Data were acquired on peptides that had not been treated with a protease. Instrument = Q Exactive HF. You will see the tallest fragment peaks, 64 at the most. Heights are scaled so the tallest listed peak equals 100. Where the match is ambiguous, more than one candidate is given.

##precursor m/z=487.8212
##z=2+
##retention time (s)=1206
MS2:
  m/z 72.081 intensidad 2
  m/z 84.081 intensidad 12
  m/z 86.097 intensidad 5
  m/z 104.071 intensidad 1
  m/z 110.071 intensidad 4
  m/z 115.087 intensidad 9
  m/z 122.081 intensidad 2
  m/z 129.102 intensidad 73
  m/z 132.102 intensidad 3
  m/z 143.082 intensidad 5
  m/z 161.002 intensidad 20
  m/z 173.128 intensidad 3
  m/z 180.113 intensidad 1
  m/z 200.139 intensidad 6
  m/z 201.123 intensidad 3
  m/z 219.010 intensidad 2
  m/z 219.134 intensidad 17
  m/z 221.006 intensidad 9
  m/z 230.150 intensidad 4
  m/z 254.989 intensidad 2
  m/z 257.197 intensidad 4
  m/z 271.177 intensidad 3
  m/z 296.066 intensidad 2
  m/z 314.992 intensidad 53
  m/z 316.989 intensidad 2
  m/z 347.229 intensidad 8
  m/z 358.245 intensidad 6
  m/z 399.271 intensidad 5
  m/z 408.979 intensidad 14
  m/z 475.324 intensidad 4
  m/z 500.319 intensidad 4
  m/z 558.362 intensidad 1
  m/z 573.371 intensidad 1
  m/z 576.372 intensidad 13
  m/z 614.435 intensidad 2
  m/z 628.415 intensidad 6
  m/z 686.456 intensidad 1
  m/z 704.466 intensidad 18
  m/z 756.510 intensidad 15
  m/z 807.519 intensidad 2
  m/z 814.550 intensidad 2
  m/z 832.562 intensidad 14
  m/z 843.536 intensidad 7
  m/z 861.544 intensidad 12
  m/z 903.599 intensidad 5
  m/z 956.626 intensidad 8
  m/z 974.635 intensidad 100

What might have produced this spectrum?
AAKKTKKSL
Reliability: 99%
Alternative assignments: -

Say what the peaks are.
m/z 84.081: immonium K-NH3
m/z 86.097: immonium L/I
m/z 115.087: a2
m/z 132.102: y1
m/z 143.082: b2
m/z 200.139: b4 2+
m/z 201.123: y2-H2O
m/z 219.134: y2
m/z 271.177: b3
m/z 347.229: y3
m/z 358.245: KKT internal
m/z 399.271: b4
m/z 475.324: y4
m/z 500.319: b5
m/z 558.362: y5-H2O
m/z 576.372: y5
m/z 628.415: b6
m/z 686.456: y6-H2O
m/z 704.466: y6
m/z 756.510: b7
m/z 814.550: y7-H2O
m/z 832.562: y7
m/z 843.536: b8
m/z 903.599: y8
m/z 974.635: precursor

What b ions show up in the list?
b2, b3, b4, b5, b6, b7 and b8.

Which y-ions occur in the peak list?
y1, y2, y3, y4, y5, y6, y7 and y8.

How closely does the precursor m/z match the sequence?
m/z calculated: 487.8215. Resulting error: -0.6 ppm.

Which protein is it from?
Large ribosomal subunit protein eL30 (RPL30, P62888, Homo sapiens), residues 3 to 11.